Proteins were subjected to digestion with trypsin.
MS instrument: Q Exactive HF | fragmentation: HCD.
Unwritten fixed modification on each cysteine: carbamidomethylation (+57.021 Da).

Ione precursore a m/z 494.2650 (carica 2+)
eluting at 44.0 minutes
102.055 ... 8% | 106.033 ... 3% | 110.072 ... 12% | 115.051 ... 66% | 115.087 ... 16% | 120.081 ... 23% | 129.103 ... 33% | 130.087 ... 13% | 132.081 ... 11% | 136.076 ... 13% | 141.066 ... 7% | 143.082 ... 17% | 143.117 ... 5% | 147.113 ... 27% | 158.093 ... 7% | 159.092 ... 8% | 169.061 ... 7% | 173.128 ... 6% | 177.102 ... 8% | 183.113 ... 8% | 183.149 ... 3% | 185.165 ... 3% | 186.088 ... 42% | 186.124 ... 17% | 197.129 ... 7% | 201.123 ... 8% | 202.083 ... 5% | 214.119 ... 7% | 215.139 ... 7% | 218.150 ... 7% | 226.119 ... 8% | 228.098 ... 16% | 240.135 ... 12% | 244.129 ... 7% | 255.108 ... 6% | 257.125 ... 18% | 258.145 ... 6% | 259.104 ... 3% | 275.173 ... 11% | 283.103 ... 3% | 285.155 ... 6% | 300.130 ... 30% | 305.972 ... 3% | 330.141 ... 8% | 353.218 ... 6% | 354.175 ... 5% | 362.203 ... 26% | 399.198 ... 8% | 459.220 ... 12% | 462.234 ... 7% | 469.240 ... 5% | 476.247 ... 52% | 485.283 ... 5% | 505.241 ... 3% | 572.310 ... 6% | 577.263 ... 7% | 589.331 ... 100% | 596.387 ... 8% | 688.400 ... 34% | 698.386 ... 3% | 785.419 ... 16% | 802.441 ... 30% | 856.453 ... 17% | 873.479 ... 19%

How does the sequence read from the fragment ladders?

Precursor record: m/z 494.2650 | charge 2+ | neutral mass 986.515 Da.

Take water plus a proton (19.018) as the start and read the y series from the C-terminus:
y1 147.113: +128.095 = K
y2 218.150: +71.037 = A
y3 275.173: +57.023 = G
y4 362.203: +87.030 = S
y5 476.247: +114.044 = N
y6 589.331: +113.084 = L/I
y7 688.400: +99.069 = V
y8 802.441: +114.041 = N
y9 873.479: +71.038 = A
Spacing between the final y ion and MH+: 114.04 = possibly N, or G + G

b ladder, read from the N-terminal end, beginning with a proton (1.007):
b(n) 115.051: +114.044 = possibly N, or G + G
b(n) 186.088: +71.037 = A
b(n) 300.130: +114.042 = N
b(n) 399.198: +99.068 = V

From these steps alone: <114.044>ANVLNSGAK. Leu and Ile weigh the same, so both are written L.

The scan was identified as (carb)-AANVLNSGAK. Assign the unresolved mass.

- (carb)-A: calculated 114.043, observed 114.044
Calculated mass 986.515 Da; observed 986.515 Da.

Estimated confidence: 0.85
Fragment ions:
ion	m/z
y6	589.331
b1	115.051
y5	476.247
b2	186.088
y7	688.400
y1-H2O	129.103
b3	300.130
y8	802.441
y1	147.113
y4	362.203
y9	873.479
internal-NV-CO	186.124
y9-NH3	856.453
y8-NH3	785.419
y1-NH3	130.087
y5-NH3	459.220
y3	275.173
b4	399.198
y2-NH3	201.123
internal-NSGA	330.141
y2	218.150
a2	158.093
internal-NV	214.119
y6-NH3	572.310
y3-NH3	258.145
internal-ANV	285.155
internal-NS	202.083
b3-NH3	283.103
internal-NSG	259.104